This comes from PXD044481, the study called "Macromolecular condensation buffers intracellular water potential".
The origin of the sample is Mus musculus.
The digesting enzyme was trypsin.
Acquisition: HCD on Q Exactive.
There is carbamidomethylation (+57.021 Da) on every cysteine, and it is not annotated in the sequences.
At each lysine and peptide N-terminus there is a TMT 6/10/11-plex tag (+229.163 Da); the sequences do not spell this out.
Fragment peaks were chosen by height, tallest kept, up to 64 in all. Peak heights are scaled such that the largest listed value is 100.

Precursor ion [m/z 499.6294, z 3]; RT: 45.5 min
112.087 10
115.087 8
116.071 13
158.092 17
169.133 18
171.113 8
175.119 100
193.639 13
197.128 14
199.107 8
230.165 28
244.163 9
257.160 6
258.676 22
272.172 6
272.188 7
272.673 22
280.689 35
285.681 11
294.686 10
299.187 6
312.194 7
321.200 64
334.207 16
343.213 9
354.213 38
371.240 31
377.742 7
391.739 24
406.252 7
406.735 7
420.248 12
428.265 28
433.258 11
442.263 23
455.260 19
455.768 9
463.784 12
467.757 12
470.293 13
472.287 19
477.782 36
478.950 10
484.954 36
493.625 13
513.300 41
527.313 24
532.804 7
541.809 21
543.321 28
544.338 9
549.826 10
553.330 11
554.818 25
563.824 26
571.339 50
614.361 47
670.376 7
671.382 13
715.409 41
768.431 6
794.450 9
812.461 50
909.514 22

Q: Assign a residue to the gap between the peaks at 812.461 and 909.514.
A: The peaks are 97.053 apart, matching proline (P) with residue mass 97.053.

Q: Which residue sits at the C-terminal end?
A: R, arginine.

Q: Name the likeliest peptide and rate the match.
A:
* RTTPPTAATPVR (99%)

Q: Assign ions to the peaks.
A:
immonium R-17	112.087
y(1)-17	158.092
int(PV-28)	169.133
int(TP-28)	171.113
y(1)	175.119
b(1)^2+	193.639
int(PV)	197.128
int(TP)	199.107
b(2)^2+	244.163
y(2)-17	257.160
b(3)-18^2+	285.681
b(3)^2+	294.686
b(4)-18^2+	334.207
b(4)^2+	343.213
y(3)-17	354.213
y(3)	371.240
b(5)^2+	391.739
y(8)^2+	406.735
b(6)-18^2+	433.258
b(6)^2+	442.263
y(9)^2+	455.260
b(2)-17	470.293
y(4)	472.287
b(7)^2+	477.782
precursor-18^3+	493.625
b(8)^2+	513.300
y(5)	543.321
b(9)-18^2+	554.818
b(9)^2+	563.824
b(3)-17	571.339
y(6)	614.361
y(7)	715.409
y(8)-18	794.450
y(8)	812.461
y(9)	909.514

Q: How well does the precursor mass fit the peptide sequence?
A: The mass error is -0.7 ppm, as the calculated m/z is 499.6297.

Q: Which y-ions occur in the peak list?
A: y1, y3, y4, y5, y6, y7, y8 and y9.

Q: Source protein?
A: Fibronectin (Fn1, P11276), residues 2149 to 2160.

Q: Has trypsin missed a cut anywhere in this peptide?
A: Count: 1. Location: after R1.